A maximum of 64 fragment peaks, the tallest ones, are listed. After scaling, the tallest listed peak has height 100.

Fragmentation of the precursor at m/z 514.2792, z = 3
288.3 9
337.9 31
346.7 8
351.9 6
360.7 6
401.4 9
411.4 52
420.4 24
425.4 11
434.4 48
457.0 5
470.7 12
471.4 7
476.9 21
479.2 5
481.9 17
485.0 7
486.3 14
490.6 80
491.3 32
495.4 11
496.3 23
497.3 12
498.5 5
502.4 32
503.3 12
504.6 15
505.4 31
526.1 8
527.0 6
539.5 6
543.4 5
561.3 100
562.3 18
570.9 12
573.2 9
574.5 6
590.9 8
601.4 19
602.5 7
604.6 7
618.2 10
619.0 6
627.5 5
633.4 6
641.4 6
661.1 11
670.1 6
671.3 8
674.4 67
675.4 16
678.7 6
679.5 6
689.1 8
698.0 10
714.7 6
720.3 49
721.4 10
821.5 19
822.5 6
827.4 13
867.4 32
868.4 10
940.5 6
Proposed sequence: DKLESFFLAETLK (secure)
Modifications: none; Chemical formula: C72H113N15O22; Calculated monoisotopic mass: 1539.8185 Da; Precursor error: -1.7 ppm; Share of listed intensity explained: 59%; Bonds covered: 9 of 12; Protein: alpha-1,2-Mannosidase (A0A8W8L992); Residues: 618-630; Measured neutral mass: 1539.816 Da
What each peak is:
| m/z | ion |
|---|---|
| 337.9 | y6^2 |
| 360.7 | b6^2 |
| 411.4 | y7^2 |
| 425.4 | b7-18^2 |
| 434.4 | b7^2 |
| 481.9 | b8-18^2 |
| 485.0 | y8^2 |
| 486.3 | b4 |
| 490.6 | b8^2 |
| 526.1 | b9^2 |
| 561.3 | y5 |
| 562.3 | y5 13C |
| 573.2 | b5 |
| 590.9 | b10^2 |
| 641.4 | b11^2 |
| 674.4 | y6 |
| 675.4 | y6 13C |
| 698.0 | b12^2 |
| 720.3 | b6 |
| 721.4 | b6 13C |
| 821.5 | y7 |
| 822.5 | y7 13C |
| 867.4 | b7 |
| 868.4 | b7 13C |

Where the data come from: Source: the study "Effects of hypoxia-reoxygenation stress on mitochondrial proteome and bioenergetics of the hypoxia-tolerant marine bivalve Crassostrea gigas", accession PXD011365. The sample was taken from Magallana gigas. Experimental condition: material: gill mitochondria; extract: phosphoprotein-enriched mitochondrial proteins. Digest: trypsin. The fragment scans are low resolution (about ±0.5 m/z).